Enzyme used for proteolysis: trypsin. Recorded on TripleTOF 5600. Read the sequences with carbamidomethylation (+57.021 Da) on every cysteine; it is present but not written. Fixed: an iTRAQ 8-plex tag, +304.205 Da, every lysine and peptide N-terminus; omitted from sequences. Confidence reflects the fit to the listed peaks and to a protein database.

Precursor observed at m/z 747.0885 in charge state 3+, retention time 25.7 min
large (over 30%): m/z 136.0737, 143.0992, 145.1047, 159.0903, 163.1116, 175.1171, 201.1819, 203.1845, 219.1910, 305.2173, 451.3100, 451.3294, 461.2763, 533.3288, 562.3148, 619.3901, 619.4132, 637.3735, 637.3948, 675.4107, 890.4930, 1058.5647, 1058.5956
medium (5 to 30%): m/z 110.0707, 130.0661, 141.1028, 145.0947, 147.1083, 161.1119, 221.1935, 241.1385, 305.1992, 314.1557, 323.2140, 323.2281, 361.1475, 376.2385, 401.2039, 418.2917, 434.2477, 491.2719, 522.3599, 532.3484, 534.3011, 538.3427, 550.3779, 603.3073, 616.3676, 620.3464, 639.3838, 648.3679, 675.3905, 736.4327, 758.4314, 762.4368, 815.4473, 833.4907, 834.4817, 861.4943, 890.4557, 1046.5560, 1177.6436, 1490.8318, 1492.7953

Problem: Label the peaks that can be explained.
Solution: b1 434.2477, y1 451.3100, b2 491.2719, b3 562.3148, y3-NH3 620.3464, y3 637.3735, b4 675.3905, y4 736.4327, b5-H2O 758.4314, b6-H2O 815.4473, b7 890.4930, b9 1058.5647

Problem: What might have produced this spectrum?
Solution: EGAITGGPAFVQAVGEK
P(correct): 99%